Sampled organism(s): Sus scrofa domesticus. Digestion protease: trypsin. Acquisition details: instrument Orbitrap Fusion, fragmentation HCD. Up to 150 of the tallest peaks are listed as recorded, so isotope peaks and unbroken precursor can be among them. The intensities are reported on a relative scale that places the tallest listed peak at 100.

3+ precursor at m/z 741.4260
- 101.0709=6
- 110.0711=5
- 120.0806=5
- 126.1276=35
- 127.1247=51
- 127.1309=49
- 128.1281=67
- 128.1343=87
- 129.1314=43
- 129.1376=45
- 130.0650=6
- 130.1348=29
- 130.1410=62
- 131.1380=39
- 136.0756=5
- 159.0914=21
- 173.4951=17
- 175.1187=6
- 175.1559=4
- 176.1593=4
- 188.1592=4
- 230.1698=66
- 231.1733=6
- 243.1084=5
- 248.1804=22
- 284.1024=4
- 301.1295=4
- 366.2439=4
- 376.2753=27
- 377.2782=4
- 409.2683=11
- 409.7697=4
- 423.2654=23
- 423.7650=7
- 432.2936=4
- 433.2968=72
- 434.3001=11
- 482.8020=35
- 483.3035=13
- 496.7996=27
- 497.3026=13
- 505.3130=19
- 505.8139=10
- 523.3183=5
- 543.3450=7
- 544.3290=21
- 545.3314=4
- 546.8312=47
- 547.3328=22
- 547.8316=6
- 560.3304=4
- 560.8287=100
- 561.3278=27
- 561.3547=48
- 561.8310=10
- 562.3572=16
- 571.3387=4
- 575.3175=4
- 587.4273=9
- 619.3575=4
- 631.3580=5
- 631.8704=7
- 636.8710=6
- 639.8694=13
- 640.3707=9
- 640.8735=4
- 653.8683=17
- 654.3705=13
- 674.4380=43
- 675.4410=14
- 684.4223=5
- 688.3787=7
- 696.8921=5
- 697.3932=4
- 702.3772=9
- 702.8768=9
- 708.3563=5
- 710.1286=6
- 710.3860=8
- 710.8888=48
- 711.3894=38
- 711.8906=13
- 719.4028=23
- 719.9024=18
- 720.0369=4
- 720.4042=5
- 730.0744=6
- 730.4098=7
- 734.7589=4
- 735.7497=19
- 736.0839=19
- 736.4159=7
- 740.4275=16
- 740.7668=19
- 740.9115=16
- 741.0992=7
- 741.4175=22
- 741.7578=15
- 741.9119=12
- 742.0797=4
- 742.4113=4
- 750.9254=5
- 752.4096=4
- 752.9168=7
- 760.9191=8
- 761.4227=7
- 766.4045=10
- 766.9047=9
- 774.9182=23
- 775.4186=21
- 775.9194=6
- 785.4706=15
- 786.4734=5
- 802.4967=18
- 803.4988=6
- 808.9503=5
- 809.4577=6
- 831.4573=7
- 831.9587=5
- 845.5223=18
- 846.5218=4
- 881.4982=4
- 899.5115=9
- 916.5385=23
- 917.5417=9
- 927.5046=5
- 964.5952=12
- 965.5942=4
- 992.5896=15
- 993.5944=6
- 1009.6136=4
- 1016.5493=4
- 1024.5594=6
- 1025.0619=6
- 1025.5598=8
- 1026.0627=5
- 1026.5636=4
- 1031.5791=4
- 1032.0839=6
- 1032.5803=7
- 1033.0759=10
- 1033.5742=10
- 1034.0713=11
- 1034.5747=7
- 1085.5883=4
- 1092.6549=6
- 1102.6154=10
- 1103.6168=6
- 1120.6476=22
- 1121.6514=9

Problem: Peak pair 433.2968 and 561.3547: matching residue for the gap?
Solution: Observed 128.0579, residue mass 128.0586, matched to glutamine (Q).

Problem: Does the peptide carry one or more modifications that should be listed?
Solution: Yes: a TMT 6/10/11-plex tag on the N-terminus, a TMT 6/10/11-plex tag on K1 and a TMT 6/10/11-plex tag on K13.

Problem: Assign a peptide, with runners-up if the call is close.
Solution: [TMT6plex]-K[TMT6plex]GSNFQWNQLQGK[TMT6plex] [secure]

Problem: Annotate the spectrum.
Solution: imm Q (101.0709); imm F (120.0806); reporter (126.1276); reporter (127.1247); reporter (127.1309); reporter (128.1281); reporter (128.1343); reporter (129.1314); reporter (129.1376); reporter (130.1348); reporter (130.1410); reporter (131.1380); imm W (159.0914); cleaved tag (230.1698); cleaved tag M+1 (231.1733); internal NQ (243.1084); internal WN (301.1295); b3 2+ (366.2439); y1 (376.2753); y1 M+1 (377.2782); b4 2+ (423.2654); b4 2+ M+1 (423.7650); y2 (433.2968); y2 M+1 (434.3001); b5 2+ (496.7996); b5 2+ M+1 (497.3026); y3-H2O (543.3450); y3-NH3 (544.3290); y3-NH3 M+1 (545.3314); b6 2+ (560.8287); b6 2+ M+1 (561.3278); y3 (561.3547); b6 2+ M+2 (561.8310); y3 M+1 (562.3572); b1 (587.4273); b7 2+ (653.8683); b7 2+ M+1 (654.3705); y4 (674.4380); y4 M+1 (675.4410); b8-NH3 2+ (702.3772); b8-NH3 2+ M+1 (702.8768); b8 2+ (710.8888); b8 2+ M+1 (711.3894); b8 2+ M+2 (711.8906); p-NH3 3+ (735.7497); p-NH3 3+ M+1 (736.0839); p-NH3 3+ M+2 (736.4159); b9-NH3 2+ (766.4045); b9-NH3 2+ M+1 (766.9047); b9 2+ (774.9182); b9 2+ M+1 (775.4186); b9 2+ M+2 (775.9194); y5-NH3 (785.4706); y5-NH3 M+1 (786.4734); y5 (802.4967); y5 M+1 (803.4988); b10 2+ (831.4573); b10 2+ M+1 (831.9587); b4 (845.5223); b4 M+1 (846.5218); y6-NH3 (899.5115); y6 (916.5385); y6 M+1 (917.5417); a5 (964.5952); a5 M+1 (965.5942); b5 (992.5896); b5 M+1 (993.5944); y7-NH3 (1085.5883); a6 (1092.6549); y7 (1102.6154); y7 M+1 (1103.6168); b6 (1120.6476); b6 M+1 (1121.6514)

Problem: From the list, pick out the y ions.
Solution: y1, y2, y3, y4, y5, y6 and y7.

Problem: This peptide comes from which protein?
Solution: Serotransferrin (TF, P09571), residues 102 to 114; the same sequence is also encoded elsewhere (other genes: 26).